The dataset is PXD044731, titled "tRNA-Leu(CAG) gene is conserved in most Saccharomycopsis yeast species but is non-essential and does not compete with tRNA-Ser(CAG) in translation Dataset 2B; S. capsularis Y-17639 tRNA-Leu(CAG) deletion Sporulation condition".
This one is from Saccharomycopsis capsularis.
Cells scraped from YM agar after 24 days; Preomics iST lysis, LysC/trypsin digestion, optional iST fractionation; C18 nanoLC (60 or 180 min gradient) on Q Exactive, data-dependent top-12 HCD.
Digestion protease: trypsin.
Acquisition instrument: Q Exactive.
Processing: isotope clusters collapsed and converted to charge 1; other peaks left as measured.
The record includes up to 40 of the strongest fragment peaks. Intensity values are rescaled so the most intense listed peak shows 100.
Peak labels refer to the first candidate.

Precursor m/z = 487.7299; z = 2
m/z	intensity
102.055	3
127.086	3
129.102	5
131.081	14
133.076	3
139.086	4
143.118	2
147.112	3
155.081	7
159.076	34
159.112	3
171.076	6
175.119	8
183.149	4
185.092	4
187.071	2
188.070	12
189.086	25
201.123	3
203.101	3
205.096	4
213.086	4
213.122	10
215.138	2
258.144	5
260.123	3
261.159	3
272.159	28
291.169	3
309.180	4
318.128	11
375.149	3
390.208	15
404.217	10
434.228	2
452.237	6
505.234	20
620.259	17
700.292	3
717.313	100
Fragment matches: y1 +R (175.119) | y3 +SQ (390.208) | y4 +D (505.234) | y5 +D (620.259) | y6 +P (717.313) | b2 +SA (159.076) | b3 +V (258.144) | y6-NH3 (700.292) | a2 (131.081) | internal PD-CO (185.092) | internal PD (213.086)
Candidate: SAVPDDSQR
ID confidence: 0.99
Competing matches: none
Mods: none; Monoisotopic mass: 973.4465 Da; Precursor mass error: -1.3 ppm; Intensity explained: 56%; Source protein: Serine/threonine-protein phosphatase (DASC09_032490, A0AAV5QNA0); Residues: 289-297; Neutral mass: 973.445 Da